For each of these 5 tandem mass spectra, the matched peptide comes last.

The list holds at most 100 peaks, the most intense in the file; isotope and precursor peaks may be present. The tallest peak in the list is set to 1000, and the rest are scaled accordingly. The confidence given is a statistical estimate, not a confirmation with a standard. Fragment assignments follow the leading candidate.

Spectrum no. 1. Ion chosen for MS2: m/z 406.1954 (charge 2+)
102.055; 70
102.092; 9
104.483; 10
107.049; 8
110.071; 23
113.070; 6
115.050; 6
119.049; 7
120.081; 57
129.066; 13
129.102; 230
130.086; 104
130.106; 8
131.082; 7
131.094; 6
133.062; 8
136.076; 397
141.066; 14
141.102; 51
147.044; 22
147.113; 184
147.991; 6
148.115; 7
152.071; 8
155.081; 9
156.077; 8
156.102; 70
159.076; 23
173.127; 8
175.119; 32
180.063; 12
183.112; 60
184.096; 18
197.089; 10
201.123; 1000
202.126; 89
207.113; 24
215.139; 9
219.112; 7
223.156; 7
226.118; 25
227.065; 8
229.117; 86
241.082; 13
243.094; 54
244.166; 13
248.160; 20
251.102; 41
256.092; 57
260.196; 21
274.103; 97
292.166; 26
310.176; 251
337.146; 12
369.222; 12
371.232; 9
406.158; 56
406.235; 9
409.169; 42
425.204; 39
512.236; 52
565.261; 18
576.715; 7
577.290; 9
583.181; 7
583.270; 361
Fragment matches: y1 +K 147.11, y2 +Y 310.18, y3 +D 425.20, y4 +S 512.24, y5 +A 583.27, b2 +DI 229.12, y1-H2O 129.10, y1-NH3 130.09, y2-H2O 292.17, y5-H2O 565.26, a2 201.12, int. AS-CO 131.08, int. AS-H2O 141.07, int. AS 159.08, int. ASD-H2O 256.09, int. ASD 274.10, Imm-Y 136.08, y1-H2O isotope 130.11, y1 isotope 148.12, a2 isotope 202.13
Proposed peptide: DIASDYK [90%]
Precursor error: +0.4 ppm | Bonds covered: 5 of 6 | Taxon: Danio rerio

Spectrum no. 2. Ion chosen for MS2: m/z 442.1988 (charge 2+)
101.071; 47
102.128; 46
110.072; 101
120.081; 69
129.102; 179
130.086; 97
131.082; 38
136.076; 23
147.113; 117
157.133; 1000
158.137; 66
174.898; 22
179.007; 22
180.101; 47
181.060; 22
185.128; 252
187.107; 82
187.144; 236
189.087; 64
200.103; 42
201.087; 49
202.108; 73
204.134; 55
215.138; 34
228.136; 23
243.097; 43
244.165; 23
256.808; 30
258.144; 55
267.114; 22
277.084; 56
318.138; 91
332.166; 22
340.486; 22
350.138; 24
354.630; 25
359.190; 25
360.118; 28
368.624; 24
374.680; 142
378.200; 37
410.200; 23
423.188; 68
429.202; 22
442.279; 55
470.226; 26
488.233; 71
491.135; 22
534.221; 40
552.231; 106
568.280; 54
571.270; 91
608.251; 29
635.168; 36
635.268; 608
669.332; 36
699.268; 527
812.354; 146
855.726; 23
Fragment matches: y1 +K 147.11, y3 +M[+15.9949]E 423.19, y4 +E 552.23, y5 +M[+15.9949] 699.27, y5^2+ 350.14, y6 +L 812.35, b2 +AL 185.13, b3 +M[+15.9949] 332.17, b5 +EM[+15.9949] 608.25, y1-H2O 129.10, y1-NH3 130.09, y2-H2O 258.14, y3-CH4SO 359.19, y4-CH4SO 488.23, y4-H2O 534.22, y5-CH4SO 635.27, y5-CH4SO^2+ 318.14, a2 157.13, precursor-CH4SO^2+ 410.20, int. M[+15.9949]E 277.08, a2 isotope 158.14
Proposed peptide: ALM[+15.9949]EM[+15.9949]EK [95%]
Precursor error: +0.4 ppm | Bonds covered: 6 of 6 | Taxon: Danio rerio

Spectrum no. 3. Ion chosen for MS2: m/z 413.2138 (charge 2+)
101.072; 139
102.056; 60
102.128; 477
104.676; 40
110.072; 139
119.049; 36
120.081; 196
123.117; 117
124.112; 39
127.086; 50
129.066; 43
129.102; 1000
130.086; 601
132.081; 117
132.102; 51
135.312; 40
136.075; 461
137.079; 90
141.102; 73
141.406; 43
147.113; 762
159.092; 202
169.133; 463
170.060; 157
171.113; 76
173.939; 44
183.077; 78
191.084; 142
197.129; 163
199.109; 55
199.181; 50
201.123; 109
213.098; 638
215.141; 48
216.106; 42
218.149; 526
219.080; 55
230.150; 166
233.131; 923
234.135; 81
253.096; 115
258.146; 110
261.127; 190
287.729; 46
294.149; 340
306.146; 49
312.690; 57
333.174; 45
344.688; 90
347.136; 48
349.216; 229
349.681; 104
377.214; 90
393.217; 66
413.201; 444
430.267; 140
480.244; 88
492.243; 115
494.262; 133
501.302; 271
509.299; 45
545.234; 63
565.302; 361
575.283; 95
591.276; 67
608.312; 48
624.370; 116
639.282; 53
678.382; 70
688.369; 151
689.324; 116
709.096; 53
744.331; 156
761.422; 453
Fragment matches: y1 +K 147.11, y2 +M[+15.9949] 294.15, y3 +V 393.22, y4 +T 494.26, y5 +A 565.30, y6 +L 678.38, b2 +M[+15.9949]L 261.13, y1-H2O 129.10, y1-NH3 130.09, y2-CH4SO 230.15, y4-CH4SO 430.27, y5-CH4SO 501.30, b2-CH4SO 197.13, a2 233.13, a2 isotope 234.14
Proposed peptide: M[+15.9949]LATVM[+15.9949]K [95%]
Precursor error: -0.7 ppm | Bonds covered: 6 of 6 | Taxon: Danio rerio

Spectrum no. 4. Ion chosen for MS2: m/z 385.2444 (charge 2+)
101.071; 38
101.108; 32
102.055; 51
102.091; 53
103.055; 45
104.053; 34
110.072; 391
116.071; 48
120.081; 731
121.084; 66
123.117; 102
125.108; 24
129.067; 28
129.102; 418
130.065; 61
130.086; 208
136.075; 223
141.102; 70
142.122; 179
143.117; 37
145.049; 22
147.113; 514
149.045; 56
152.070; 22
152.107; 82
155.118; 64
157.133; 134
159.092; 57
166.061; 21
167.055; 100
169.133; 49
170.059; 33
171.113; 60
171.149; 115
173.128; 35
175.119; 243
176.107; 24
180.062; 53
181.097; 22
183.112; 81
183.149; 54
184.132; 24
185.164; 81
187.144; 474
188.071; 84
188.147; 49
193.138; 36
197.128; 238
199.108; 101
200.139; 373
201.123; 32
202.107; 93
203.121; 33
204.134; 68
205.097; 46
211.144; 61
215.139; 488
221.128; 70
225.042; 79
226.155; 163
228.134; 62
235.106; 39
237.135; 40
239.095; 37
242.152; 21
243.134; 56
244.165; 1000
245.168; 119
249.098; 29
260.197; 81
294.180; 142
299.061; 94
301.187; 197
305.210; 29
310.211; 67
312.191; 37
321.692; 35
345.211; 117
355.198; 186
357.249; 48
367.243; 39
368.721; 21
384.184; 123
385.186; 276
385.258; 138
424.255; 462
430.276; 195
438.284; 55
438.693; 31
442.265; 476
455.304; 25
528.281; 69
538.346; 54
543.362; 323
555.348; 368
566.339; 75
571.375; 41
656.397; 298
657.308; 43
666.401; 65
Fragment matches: y1 +K 147.11, y2 +P 244.17, y3 +T 345.21, y4 +P 442.27, y5 +I 555.35, y6 +T 656.40, b2 +LT 215.14, y1-H2O 129.10, y1-NH3 130.09, y2-H2O 226.16, y4-H2O 424.26, b2-H2O 197.13, b3-H2O 310.21, a2 187.14, int. TIP-H2O 294.18, int. TIP 312.19, Imm-K 101.11, a2 isotope 188.15, y2 isotope 245.17
Proposed peptide: LTIPTPK [95%]
Precursor error: -0.4 ppm | Bonds covered: 6 of 6 | Taxon: Danio rerio

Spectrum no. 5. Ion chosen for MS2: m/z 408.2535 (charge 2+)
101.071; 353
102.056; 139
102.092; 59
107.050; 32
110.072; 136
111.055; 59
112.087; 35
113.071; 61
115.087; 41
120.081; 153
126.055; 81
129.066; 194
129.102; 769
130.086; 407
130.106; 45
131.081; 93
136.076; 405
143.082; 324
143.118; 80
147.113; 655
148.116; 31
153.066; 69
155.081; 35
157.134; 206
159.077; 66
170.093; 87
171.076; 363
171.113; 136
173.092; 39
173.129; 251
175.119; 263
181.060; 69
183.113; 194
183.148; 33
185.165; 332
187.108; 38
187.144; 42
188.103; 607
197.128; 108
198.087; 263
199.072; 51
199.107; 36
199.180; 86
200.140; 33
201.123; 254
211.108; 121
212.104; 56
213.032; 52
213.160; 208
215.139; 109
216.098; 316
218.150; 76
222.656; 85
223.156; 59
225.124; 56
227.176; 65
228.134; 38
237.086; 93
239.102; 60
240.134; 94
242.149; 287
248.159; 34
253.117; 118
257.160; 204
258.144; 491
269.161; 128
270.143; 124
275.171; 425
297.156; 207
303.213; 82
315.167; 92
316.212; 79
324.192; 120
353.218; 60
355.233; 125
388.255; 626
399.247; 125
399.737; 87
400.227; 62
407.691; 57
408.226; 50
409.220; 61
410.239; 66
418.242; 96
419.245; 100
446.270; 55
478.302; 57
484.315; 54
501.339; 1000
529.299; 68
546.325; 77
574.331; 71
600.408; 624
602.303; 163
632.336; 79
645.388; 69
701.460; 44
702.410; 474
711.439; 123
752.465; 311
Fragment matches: y1 +K 147.11, y2 +Q 275.17, y3 +L 388.26, y4 +I 501.34, y5 +V 600.41, y6 +T 701.46, b2 +NT 216.10, b3 +V 315.17, y1-H2O 129.10, y1-NH3 130.09, y2-H2O 257.16, y2-NH3 258.14, y4-NH3 484.32, b2-H2O 198.09, b2-NH3 199.07, b3-H2O 297.16, b4-H2O 410.24, a2 188.10, precursor-H2O^2+ 399.25, precursor-NH3^2+ 399.74, int. ILQ 355.23, Imm-Q 101.07, y1-H2O isotope 130.11, y1 isotope 148.12
Proposed peptide: NTVILQK [95%]
Precursor error: +1.5 ppm | Bonds covered: 6 of 6 | Taxon: Danio rerio

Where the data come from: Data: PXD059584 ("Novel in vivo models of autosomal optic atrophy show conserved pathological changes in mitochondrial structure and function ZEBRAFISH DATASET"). The sample analysed here came from Danio rerio. Conditions of this sample: material: larval heads. The sample was digested using trypsin. Tandem mass spectra were obtained on Q Exactive. Peaks come from MaxQuant's processed lists, in which most multiply charged fragments are given as 1+.